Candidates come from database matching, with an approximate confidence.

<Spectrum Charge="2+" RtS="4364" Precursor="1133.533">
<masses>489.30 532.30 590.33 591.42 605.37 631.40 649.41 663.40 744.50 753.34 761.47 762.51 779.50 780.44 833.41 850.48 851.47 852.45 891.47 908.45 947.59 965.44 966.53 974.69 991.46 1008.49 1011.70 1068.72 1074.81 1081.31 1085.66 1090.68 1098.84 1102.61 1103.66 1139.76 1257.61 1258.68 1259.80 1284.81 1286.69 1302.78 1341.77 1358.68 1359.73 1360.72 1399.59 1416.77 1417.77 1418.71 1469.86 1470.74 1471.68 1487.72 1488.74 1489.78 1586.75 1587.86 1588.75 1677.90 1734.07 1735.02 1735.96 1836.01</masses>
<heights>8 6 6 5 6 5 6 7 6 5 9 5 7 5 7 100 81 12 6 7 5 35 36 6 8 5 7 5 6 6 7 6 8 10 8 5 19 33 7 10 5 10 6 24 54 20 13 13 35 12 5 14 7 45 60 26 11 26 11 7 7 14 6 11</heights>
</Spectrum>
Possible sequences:
* INGFTFVETEYDPYTNEVK [0.99]
Modified residues: none; Matched intensity: 38%
Peak labels:
489.30  y4
590.33  y5
753.34  y6
850.48  y7
965.44  y8
1257.61  y10
1358.68  y11
1487.72  y12
744.50  y12++
1586.75  y13
779.50  b7
908.45  b8
1416.77  b12
833.41  y7-NH3
947.59  y8-H2O
1341.77  y11-NH3
1470.74  y12-NH3
663.40  b6-NH3
761.47  b7-H2O
891.47  b8-NH3
1399.59  b12-NH3
991.46  y16++ or b9-H2O
1471.68  y12-NH3 isotope

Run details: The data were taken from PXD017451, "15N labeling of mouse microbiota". The sample: organism: Mus musculus gut microbiota; material: stool; treatment: 15N-labelled diet; mixture: labelled sample plus unlabelled day 0 reference. Proteins were proteolysed with trypsin. Instrument and fragmentation method: LTQ Orbitrap Elite, CID. Fragment m/z values are accurate only to about 0.5.